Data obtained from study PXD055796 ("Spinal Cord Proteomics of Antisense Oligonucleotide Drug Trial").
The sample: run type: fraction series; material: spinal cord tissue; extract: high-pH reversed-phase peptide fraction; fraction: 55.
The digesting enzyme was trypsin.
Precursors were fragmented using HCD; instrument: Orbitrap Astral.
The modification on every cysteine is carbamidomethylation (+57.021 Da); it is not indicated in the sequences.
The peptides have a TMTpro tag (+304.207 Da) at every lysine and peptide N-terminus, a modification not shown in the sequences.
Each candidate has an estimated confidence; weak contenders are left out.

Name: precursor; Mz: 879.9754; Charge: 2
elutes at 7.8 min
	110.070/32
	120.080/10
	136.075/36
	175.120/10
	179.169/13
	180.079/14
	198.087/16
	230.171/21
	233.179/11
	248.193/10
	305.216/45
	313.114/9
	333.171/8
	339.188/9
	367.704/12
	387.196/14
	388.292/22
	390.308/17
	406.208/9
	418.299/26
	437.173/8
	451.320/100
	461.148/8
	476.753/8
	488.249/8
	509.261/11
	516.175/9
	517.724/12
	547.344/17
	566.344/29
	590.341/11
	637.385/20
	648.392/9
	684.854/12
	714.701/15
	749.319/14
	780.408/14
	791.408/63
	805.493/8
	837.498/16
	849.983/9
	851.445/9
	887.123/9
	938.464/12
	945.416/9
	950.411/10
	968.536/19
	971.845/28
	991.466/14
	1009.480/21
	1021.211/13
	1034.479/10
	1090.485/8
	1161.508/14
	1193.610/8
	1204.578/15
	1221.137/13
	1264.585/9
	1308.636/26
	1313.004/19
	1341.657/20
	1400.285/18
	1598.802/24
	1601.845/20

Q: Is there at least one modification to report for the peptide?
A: No, none.

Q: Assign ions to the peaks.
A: 451.320 y1+; 566.344 y2+; 637.385 y3+; 837.498 y5+; 968.536 y6+; 1341.657 y9+; 418.299 b1+; 547.344 b2+; 791.408 b4+; 1009.480 b6+; 1193.610 b8+; 1308.636 b9+; 991.466 b6-H2O+; 390.308 a1+; 648.392 a3+; 305.216 intact tag

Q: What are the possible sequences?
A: LEEDMSLADK (prob. 0.99)

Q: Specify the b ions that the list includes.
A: b1, b2, b4, b6, b8 and b9.

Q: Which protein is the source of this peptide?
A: Protein AHNAK2 (AHNAK2, Q8IVF2), residues 1475 to 1484.